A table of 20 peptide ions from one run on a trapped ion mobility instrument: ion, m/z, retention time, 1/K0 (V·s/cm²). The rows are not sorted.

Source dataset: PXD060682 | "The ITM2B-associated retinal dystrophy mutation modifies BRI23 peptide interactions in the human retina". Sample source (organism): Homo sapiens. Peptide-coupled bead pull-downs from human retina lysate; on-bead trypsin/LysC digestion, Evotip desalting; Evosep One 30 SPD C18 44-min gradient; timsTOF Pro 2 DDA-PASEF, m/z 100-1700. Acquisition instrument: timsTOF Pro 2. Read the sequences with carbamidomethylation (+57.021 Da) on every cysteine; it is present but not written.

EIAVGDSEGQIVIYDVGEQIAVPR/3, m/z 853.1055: 41.4 min, 1/K0 1.090
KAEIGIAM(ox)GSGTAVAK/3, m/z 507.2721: 12.7 min, 1/K0 0.814
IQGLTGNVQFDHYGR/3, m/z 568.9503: 24.7 min, 1/K0 0.844
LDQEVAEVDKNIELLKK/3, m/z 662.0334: 30.1 min, 1/K0 0.935
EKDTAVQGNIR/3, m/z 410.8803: 7.0 min, 1/K0 0.776
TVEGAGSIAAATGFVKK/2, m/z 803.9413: 25.2 min, 1/K0 1.176
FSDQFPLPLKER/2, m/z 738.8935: 31.3 min, 1/K0 1.038
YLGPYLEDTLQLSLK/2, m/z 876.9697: 41.5 min, 1/K0 1.163
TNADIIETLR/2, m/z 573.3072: 26.8 min, 1/K0 0.892
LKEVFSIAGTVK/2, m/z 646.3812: 26.0 min, 1/K0 0.970
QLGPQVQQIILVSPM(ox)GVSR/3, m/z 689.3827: 39.4 min, 1/K0 0.940
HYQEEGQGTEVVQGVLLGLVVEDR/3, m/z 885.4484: 42.2 min, 1/K0 1.138
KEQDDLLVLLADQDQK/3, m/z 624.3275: 36.7 min, 1/K0 0.910
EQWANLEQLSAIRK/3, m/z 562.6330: 32.0 min, 1/K0 0.849
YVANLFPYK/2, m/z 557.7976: 30.9 min, 1/K0 0.882
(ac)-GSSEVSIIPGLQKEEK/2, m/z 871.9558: 31.3 min, 1/K0 1.151
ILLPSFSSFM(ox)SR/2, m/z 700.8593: 38.3 min, 1/K0 0.999
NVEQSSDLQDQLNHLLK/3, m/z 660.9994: 34.8 min, 1/K0 0.906
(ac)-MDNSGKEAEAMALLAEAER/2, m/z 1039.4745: 40.3 min, 1/K0 1.233
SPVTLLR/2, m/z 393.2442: 20.1 min, 1/K0 0.774